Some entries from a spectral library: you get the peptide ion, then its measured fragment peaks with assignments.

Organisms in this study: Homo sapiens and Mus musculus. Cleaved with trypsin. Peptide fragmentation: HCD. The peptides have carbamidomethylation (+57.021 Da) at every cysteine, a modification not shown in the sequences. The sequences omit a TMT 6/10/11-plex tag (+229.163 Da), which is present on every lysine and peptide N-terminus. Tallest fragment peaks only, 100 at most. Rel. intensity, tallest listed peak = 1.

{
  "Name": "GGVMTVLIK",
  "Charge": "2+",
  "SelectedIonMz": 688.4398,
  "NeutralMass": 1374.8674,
  "x": [110.0710, 111.0532, 119.1013, 120.0802, 136.0756, 143.0955, 176.1594, 178.3038, 230.1698, 248.1810, 256.1247, 287.1901, 343.2533, 344.2132, 376.2759, 415.2868, 443.2157, 443.2833, 489.3592, 574.3237, 601.3409, 602.4469, 666.4410, 675.3733, 701.5117, 774.4395, 802.5634, 887.5244, 933.5919, 1000.6043, 1217.7402, 1218.7518, 1220.7592],
  "height": [0.145, 0.060, 0.059, 0.059, 0.079, 0.059, 0.094, 0.124, 1.000, 0.322, 0.080, 0.128, 0.155, 0.121, 0.796, 0.202, 0.088, 0.296, 0.180, 0.156, 0.094, 0.299, 0.113, 0.369, 0.216, 0.415, 0.157, 0.479, 0.139, 0.231, 0.133, 0.372, 0.279],
  "label": ["", "", "", "", "", "", "", "", "tag ion", "", "", "b1", "", "b2", "y1", "a3", "", "b3", "y2", "b4", "", "y3", "", "b5", "y4", "b6", "y5", "b7", "y6", "b8", "", "", ""]
}
Conf.: confident

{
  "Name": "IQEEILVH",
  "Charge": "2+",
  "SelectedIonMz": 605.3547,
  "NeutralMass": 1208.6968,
  "x": [110.0710, 156.0765, 166.0607, 176.1592, 209.1400, 230.1700, 237.1344, 241.0815, 248.1807, 255.1449, 259.0926, 300.6800, 315.2593, 343.2542, 352.1142, 365.2026, 368.2289, 376.2751, 387.1511, 471.3123, 500.2355, 531.2950, 572.3616, 600.3551, 614.3346, 632.3434, 701.4012, 728.4012, 729.3967, 814.4852, 828.5132, 841.4904, 842.4794, 911.5705, 927.5685, 955.5623, 1026.6384, 1054.6298],
  "height": [0.207, 1.000, 0.017, 0.011, 0.010, 0.132, 0.051, 0.012, 0.069, 0.201, 0.013, 0.011, 0.048, 0.116, 0.011, 0.031, 0.028, 0.020, 0.012, 0.101, 0.014, 0.021, 0.029, 0.175, 0.011, 0.025, 0.086, 0.011, 0.759, 0.118, 0.016, 0.022, 0.705, 0.018, 0.051, 0.497, 0.023, 0.106],
  "label": ["immonium H", "y1", "", "", "", "tag ion", "y2-18", "EE-18 internal", "", "y2", "EE internal", "", "a1", "b1", "", "", "y3", "", "QEE internal", "b2", "QEEI internal", "", "a3", "b3", "", "", "a4", "", "b4", "a5", "", "", "b5", "", "a6", "b6", "a7", "b7"]
}
Conf.: confident

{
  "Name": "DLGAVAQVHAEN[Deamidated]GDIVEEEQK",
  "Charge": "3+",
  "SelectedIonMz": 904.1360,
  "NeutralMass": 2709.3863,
  "x": [110.0639, 110.0708, 119.9396, 120.0804, 144.7830, 175.1184, 176.1583, 178.2954, 181.1092, 183.1487, 190.4116, 200.1022, 209.1028, 209.1398, 211.1427, 230.1694, 248.1792, 320.1362, 338.1434, 343.2063, 345.1966, 376.2754, 378.7258, 433.2962, 434.2325, 446.2456, 458.2772, 474.2380, 475.2422, 487.3097, 504.3343, 515.3000, 517.2817, 524.7746, 534.3691, 558.3425, 560.8167, 586.3382, 588.3279, 596.3372, 607.3605, 633.3735, 658.3586, 660.8576, 685.4061, 718.8773, 728.3668, 729.3796, 742.3422, 756.4440, 762.4138, 773.3764, 792.4401, 804.3914, 804.5499, 822.4246, 856.5028, 857.5236, 864.9183, 872.4585, 884.5010, 886.5156, 891.4556, 895.4672, 902.4282, 983.5696, 990.5247, 1016.5280, 1035.5535, 1103.6005, 1104.5963, 1275.6649, 1334.6841, 1390.6820, 1519.7181, 1520.7684, 1590.7743, 1591.7617, 1649.8168],
  "height": [0.058, 0.724, 0.039, 0.048, 0.040, 0.074, 0.056, 0.077, 0.067, 0.058, 0.060, 0.117, 0.181, 0.051, 0.081, 0.814, 0.094, 0.132, 0.084, 0.141, 0.286, 0.583, 0.273, 0.123, 0.073, 0.066, 0.099, 0.195, 0.215, 0.121, 0.296, 0.196, 0.110, 0.084, 0.076, 0.084, 0.320, 0.591, 0.087, 0.148, 0.080, 0.216, 0.071, 0.159, 0.787, 0.094, 0.100, 0.072, 0.096, 0.576, 0.215, 0.111, 0.083, 0.161, 0.099, 0.058, 0.110, 0.091, 0.069, 0.168, 1.000, 0.088, 0.288, 0.143, 0.143, 0.615, 0.263, 0.094, 0.083, 0.110, 0.124, 0.166, 0.075, 0.133, 0.126, 0.074, 0.069, 0.139, 0.134],
  "label": ["", "immonium H", "", "", "", "", "", "", "HA-28 internal", "", "", "AQ internal", "HA internal", "", "", "tag ion", "", "HAE-18 internal", "HAE internal", "", "b1", "y1", "", "", "", "", "b2", "", "", "a3", "y2", "b3", "", "", "", "a4", "b9(2+)", "b4", "", "b10(2+)", "", "y3", "", "b11(2+)", "b5", "", "", "", "", "b6", "y4", "", "", "b14(2+)", "", "", "a7", "", "", "", "b7", "", "y5", "", "", "b8", "y6", "", "", "y7", "y7 isotope", "y9", "", "y10", "y11", "", "y12", "", ""]
}
Conf.: confident

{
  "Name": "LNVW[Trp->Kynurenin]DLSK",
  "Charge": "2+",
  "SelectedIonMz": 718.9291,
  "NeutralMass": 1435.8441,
  "x": [110.0710, 115.5070, 120.0809, 134.3621, 145.4286, 146.0629, 173.1496, 174.0574, 175.1189, 175.1567, 176.1601, 178.2993, 179.0778, 186.1241, 186.1518, 188.1588, 195.0867, 214.1184, 230.1440, 230.1699, 248.1807, 271.6376, 272.1715, 303.1000, 304.1616, 315.2590, 343.2539, 376.2754, 419.1915, 429.3014, 431.2352, 457.2968, 458.2909, 463.3080, 519.2252, 528.3699, 556.3662, 566.2603, 573.3927, 576.3907, 577.3848, 690.4288, 691.4189, 709.9184, 710.4254, 746.4351, 760.3295, 789.4965, 861.4642, 864.4658, 881.4891, 907.4059, 974.5475, 980.5568, 981.5469, 1022.4306, 1061.5905, 1079.5920, 1094.6003, 1207.6918, 1227.5197, 1261.7064, 1264.6820, 1278.7247, 1279.7218, 1281.7289, 1282.7258, 1283.7096],
  "height": [0.075, 0.016, 0.044, 0.018, 0.018, 0.082, 0.039, 0.110, 0.115, 0.028, 0.039, 0.059, 0.024, 0.037, 0.026, 0.038, 0.042, 0.045, 0.049, 1.000, 0.043, 0.025, 0.154, 0.091, 0.260, 0.258, 0.334, 0.284, 0.044, 0.056, 0.029, 0.401, 0.053, 0.239, 0.027, 0.197, 0.202, 0.057, 0.218, 0.436, 0.040, 0.048, 0.206, 0.082, 0.089, 0.123, 0.096, 0.071, 0.471, 0.134, 0.215, 0.115, 0.104, 0.111, 0.032, 0.092, 0.086, 0.064, 0.186, 0.101, 0.031, 0.038, 0.037, 0.150, 0.353, 0.279, 0.312, 0.058],
  "label": ["", "", "", "", "", "", "", "", "", "", "", "", "", "NV-28 internal", "", "", "", "NV internal", "", "tag ion", "", "", "", "", "", "a1", "b1", "y1", "W[Trp->Kynurenin]DL internal", "a2", "", "b2", "", "y2", "", "a3", "b3", "", "", "y3", "", "", "y4", "p-18(2+)", "p-18(2+) isotope", "b4", "", "", "b5", "y5-17", "y5", "", "b6", "y6", "", "", "b7", "", "y7", "", "", "", "", "", "", "", "", ""]
}
Conf.: fairly confident

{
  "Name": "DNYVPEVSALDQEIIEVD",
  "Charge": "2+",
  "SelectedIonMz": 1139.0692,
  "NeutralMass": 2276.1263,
  "x": [116.6391, 120.0804, 159.0761, 178.3018, 197.1281, 215.1385, 227.1025, 227.1762, 230.1134, 230.1693, 241.0804, 243.1331, 244.0921, 248.1812, 250.0676, 258.1078, 270.1458, 288.9643, 300.1588, 326.1703, 345.1934, 355.1227, 356.1075, 357.1749, 367.1592, 373.1355, 376.2766, 395.1922, 459.2407, 486.2176, 523.7700, 557.2535, 593.7981, 594.3078, 622.3035, 626.2925, 693.3804, 712.3531, 721.3711, 840.4125, 845.4169, 919.4513, 947.4667, 1046.5389, 1115.5577, 1133.5627, 1186.5917, 1204.6110, 1432.7233],
  "height": [0.016, 0.017, 0.025, 0.037, 0.029, 0.054, 0.062, 0.025, 0.024, 0.177, 0.034, 0.067, 0.089, 0.036, 0.029, 0.086, 0.028, 0.025, 0.030, 0.075, 0.030, 0.052, 0.030, 0.028, 0.032, 0.086, 0.042, 0.106, 0.090, 0.041, 0.048, 0.037, 0.044, 0.117, 0.366, 0.031, 0.112, 0.071, 1.000, 0.030, 0.035, 0.029, 0.207, 0.155, 0.039, 0.092, 0.057, 0.098, 0.042],
  "label": ["", "", "SA internal", "", "VP internal", "EI-28 internal", "PE internal", "II internal", "QE-28 internal", "tag ion", "", "EI internal", "DQ internal", "", "", "QE internal", "", "", "", "VPE internal", "b1", "DQE-18 internal", "", "LDQ internal", "", "DQE internal", "", "", "b2", "LDQE internal", "", "", "", "a3", "b3", "", "a4", "", "b4", "", "y7", "", "b6", "b7", "b8-18", "b8", "b9-18", "b9", "b11"]
}
Conf.: confident